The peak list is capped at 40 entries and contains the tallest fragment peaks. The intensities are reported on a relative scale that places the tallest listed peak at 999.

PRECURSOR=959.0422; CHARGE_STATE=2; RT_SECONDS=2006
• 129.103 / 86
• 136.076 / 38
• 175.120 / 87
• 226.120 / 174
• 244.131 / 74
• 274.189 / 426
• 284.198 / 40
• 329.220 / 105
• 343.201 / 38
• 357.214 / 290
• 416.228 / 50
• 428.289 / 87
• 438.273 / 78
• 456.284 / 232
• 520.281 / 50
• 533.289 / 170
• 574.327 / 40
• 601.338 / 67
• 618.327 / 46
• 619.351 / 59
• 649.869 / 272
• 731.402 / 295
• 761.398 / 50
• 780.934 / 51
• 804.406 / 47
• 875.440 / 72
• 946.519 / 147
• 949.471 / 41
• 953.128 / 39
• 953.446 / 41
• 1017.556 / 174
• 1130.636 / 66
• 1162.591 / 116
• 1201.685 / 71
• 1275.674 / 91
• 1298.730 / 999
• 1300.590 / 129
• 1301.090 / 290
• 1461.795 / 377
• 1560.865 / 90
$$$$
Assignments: 136.076 = imm. Y | 175.120 = y1 | 226.120 = b3-H2O | 244.131 = b3 | 274.189 = y2 | 284.198 = internal-ALV | 329.220 = a4 | 357.214 = b4 | 428.289 = a5 | 438.273 = b5-H2O | 456.284 = b5 | 533.289 = y5 | 601.338 = y12^2 | 619.351 = b6 | 649.869 = y13^2 | 731.402 = y14^2 | 761.398 = y7 | 780.934 = y15^2 | 946.519 = y9 | 1017.556 = y10 | 1130.636 = y11 | 1201.685 = y12 | 1298.730 = y13 | 1461.795 = y14 | 1560.865 = y15
Suggested sequence: ATALVYPALAGKLDGMAVR
Estimated confidence: 99%
Alternatives: none
PTMs: none
Elemental formula: C86H145N23O24S
Calculated monoisotopic mass: 1916.0554 Da
Precursor mass error: +7.6 ppm
Bonds covered: 12 of 18
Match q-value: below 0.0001
Order taken from the database: A1-A3, G11-K12, L13-D14, G15-A17
Likely co-fragmented peptide: SSQNNLLSTVAWTTPSGR (2+, m/z 959.99): 416.228 = y4 | 618.327 = y6 | 804.406 = y7 | 875.440 = y8 | 1162.591 = y11 | 1275.674 = y12

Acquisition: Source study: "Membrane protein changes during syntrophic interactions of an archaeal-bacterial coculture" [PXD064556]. The study's record names Nitratidesulfovibrio vulgaris str. Hildenborough and Methanococcus maripaludis S2. Sample conditions: material: whole cells; medium: CCMA medium, anaerobic, 37 °C; time: stationary phase. Proteolysis: trypsin. Instrument: Orbitrap Exploris 480 (fragmentation by HCD).